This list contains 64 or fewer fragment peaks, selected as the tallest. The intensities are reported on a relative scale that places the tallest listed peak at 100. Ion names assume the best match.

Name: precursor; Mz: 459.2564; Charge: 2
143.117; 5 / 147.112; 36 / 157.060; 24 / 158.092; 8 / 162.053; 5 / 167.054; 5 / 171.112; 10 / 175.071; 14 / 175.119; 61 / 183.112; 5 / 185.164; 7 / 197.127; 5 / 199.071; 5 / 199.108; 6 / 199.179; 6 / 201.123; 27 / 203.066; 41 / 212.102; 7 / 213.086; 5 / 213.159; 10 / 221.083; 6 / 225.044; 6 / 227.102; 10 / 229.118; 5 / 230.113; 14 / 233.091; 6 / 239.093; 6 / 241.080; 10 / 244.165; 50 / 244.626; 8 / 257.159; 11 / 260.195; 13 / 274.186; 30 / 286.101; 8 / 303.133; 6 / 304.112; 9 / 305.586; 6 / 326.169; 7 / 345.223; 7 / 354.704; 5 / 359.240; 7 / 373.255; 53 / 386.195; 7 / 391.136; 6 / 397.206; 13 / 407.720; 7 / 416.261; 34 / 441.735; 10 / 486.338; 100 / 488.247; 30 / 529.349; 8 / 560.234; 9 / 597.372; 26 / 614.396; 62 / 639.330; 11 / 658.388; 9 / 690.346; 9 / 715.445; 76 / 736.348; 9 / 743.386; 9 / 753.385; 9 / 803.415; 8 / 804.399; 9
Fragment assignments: 175.12 [y1+]; 274.19 [y2+]; 373.26 [y3+]; 486.34 [y4+]; 614.40 [y5+]; 715.45 [y6+]; 203.07 [b2+]; 304.11 [b3+]; 743.39 [b7+]; 158.09 [y1-NH3+]; 257.16 [y2-NH3+]; 597.37 [y5-NH3+]; 286.10 [b3-H2O+]; 175.07 [a2+]; 185.16 [internal LV-CO]; 212.10 [internal TQ-H2O]; 213.16 [internal LV]; 230.11 [internal TQ]
Peptide candidates:
- SDTQLVVR | very high, 99%
Theoretical neutral mass: 916.4978 Da | Explained intensity: 53% | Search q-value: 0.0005 | Precursor neutral mass: 916.498 Da | Stretches of unproven order: S1-D2

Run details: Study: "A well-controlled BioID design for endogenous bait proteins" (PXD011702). Organism: Homo sapiens. Proteins were proteolysed with trypsin. Data acquired on Q Exactive. Note that fragments of known charge are reported as if singly charged.